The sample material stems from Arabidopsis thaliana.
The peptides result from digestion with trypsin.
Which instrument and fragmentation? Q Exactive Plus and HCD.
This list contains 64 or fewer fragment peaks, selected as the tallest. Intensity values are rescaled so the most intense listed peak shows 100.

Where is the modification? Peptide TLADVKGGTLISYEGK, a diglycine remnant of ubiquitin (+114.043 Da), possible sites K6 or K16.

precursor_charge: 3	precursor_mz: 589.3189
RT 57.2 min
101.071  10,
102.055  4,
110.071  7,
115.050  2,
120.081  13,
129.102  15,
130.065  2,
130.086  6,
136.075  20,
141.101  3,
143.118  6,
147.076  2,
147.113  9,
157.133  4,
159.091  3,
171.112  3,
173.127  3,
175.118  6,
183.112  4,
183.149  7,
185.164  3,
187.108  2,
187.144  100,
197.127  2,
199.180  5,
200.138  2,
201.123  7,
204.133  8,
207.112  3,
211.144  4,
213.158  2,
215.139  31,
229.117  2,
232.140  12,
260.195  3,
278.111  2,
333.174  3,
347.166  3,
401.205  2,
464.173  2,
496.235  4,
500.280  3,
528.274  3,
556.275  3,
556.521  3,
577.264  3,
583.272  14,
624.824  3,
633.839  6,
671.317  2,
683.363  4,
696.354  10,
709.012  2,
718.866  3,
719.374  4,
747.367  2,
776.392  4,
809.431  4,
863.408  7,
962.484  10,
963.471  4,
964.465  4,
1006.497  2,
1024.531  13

When tested against y1 at 147.113, y5 at 583.272 and y6 at 696.354, the placement at K6 holds and the placement at K16 does not. The position is K6, as in TLADVK(+114.04)GGTLISYEGK.

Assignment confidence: 99%
Ions assigned: 102.055 = imm(E), 115.050 = GG internal, 129.102 = y1-H2O, 130.086 = y1-NH3, 136.075 = imm(Y), 147.113 = y1, 173.127 = IS-CO internal, 183.112 = IS-H2O internal, 187.108 = y2-NH3, 187.144 = a2, 197.127 = b2-H2O, 201.123 = IS internal, 204.133 = y2, 215.139 = b2, 333.174 = y3, 401.205 = b4, 496.235 = y4, 500.280 = b5, 528.274 = ADVK(+114.04) internal, 583.272 = y5, 624.824 = y11-H2O++, 633.839 = y11++, 683.363 = y12++, 696.354 = y6, 776.392 = y14++, 809.431 = y7, 1024.531 = y10